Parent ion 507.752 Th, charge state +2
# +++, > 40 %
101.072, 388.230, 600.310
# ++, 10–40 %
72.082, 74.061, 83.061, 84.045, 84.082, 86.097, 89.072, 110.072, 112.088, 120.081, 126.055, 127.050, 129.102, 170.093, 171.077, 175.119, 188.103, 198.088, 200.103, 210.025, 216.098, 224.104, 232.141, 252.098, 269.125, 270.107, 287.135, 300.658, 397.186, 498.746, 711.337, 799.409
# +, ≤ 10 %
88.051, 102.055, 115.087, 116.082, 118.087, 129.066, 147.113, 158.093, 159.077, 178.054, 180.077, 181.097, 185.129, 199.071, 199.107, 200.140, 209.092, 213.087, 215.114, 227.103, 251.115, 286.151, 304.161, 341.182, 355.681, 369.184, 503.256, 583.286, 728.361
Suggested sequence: QSAQPDGVGR
Certainty: very high
Monoisotopic mass: 1013.4890 Da
Intensity explained: 62%
Backbone bonds with an ion: 7 of 9
Protein match: Short-chain dehydrogenase/reductase SDR (MSMEI_1041, I7G2Y6)
Protein positions: 288-297
Observed mass: 1013.489 Da
Residues whose order the peaks leave open: Q1-S2, G7-V8
Fragment annotation:
- 175.119: y1
- 232.141: y2
- 388.230: y4
- 503.256: y5
- 600.310: y6
- 300.658: y6^2
- 728.361: y7
- 799.409: y8
- 216.098: b2
- 287.135: b3
- 158.093: y1-NH3
- 215.114: y2-NH3
- 583.286: y6-NH3
- 711.337: y7-NH3
- 355.681: y7-H2O^2
- 198.088: b2-H2O
- 199.071: b2-NH3
- 269.125: b3-H2O
- 270.107: b3-NH3
- 397.186: b4-H2O
- 101.072: a1
- 188.103: a2
- 498.746: precursor-H2O^2
- 159.077: internal-SA
- 200.103: internal-AQ
- 213.087: internal-PD
- 72.082: imm V
- 84.045: imm Q-NH3
- 112.088: imm R-NH3

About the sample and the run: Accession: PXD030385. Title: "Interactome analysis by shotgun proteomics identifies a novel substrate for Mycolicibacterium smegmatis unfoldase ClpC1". The sample under study is from Mycolicibacterium smegmatis MC2 155. The sample: strain: MC2155; treatment: anti-FLAG co-immunoprecipitation. Cleavage enzyme: trypsin. Source instrument: Q Exactive.